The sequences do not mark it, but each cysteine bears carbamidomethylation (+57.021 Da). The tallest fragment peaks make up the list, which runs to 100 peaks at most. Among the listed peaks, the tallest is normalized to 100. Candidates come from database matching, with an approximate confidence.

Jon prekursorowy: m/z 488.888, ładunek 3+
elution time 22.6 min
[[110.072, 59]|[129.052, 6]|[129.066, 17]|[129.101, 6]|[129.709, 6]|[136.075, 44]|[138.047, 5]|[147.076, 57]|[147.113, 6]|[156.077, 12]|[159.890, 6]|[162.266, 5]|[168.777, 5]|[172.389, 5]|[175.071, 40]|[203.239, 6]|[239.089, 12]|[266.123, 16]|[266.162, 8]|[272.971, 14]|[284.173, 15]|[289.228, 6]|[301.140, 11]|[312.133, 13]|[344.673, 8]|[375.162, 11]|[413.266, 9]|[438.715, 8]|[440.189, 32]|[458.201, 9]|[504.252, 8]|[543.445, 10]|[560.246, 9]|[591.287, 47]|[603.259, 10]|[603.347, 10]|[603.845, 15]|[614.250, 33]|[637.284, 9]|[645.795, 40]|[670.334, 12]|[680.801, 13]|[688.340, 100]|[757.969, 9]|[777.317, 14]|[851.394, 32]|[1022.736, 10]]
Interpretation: SSSSHQYPSGYHK
Confidence: firm
PTMs: none; Formula: C63H89N19O22; Explained intensity: 72%; Bond coverage: 7 of 12; Source protein: Serine/threonine-protein kinase PAK 5 (PAK5, Q9P286); Residues: 367-379; Species: Homo sapiens
Marked peaks: 688.340 y6; 110.072 immonium H; 147.076 a2; 591.287 y5; 136.075 immonium Y; 645.795 y11^2; 175.071 b2; 614.250 b6; 440.189 SSHQ internal; 851.394 y7; 266.123 HQ internal; 284.173 y2; 777.317 b7; 680.801 y12-NH3^2; 670.334 y6-H2O; 637.284 y11-NH3^2; 266.162 y2-H2O; 344.673 y6^2; 504.252 y4; 147.113 y1; 129.101 y1-H2O

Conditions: The biological material was derived from Homo sapiens. MS2 fragmentation method: HCD.